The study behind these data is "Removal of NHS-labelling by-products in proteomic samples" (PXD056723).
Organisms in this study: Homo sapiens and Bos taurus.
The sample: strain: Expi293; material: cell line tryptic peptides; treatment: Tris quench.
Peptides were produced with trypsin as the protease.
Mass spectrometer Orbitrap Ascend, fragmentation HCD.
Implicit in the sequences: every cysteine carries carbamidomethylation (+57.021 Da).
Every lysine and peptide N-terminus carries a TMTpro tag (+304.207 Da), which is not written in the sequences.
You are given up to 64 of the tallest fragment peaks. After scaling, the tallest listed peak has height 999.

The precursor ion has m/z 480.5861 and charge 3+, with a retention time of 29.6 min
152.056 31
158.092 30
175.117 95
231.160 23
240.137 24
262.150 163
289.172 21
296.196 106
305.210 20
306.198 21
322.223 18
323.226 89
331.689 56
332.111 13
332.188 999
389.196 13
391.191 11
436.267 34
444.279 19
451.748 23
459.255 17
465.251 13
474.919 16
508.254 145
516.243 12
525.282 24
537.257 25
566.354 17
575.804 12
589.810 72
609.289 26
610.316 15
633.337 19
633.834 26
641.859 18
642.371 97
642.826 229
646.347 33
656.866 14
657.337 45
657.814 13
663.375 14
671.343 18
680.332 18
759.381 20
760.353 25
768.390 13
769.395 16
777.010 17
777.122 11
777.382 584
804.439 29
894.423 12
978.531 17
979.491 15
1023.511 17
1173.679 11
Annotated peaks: 332.188 [b3^2] | 777.382 [y7] | 262.150 [y2] | 175.117 [y1] | 589.810 [b8^2] | 646.347 [b3-NH3] | 158.092 [y1-NH3] | 609.289 [y5] | 760.353 [y7-NH3] | 525.282 [b7^2] | 451.748 [b6^2] | 231.160 [b1^2] | 759.381 [y7-H2O] | 305.210 [tag ion] | 680.332 [y6] | 474.919 [prec-NH3^3] | 663.375 [b3] | 389.196 [y7^2] | 516.243 [int(PAAFE)] | 391.191 [y3]
Candidate: RSDPAAFESR
P(correct): 0.99
Not ruled out: -
Modifications: only the fixed ones
Elemental formula: C55[13C]7H99N17[15N]2O20
Calculated mass: 1438.7489 Da
Mass error: -8.6 ppm
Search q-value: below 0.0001
Stretches of unproven order: S2-D3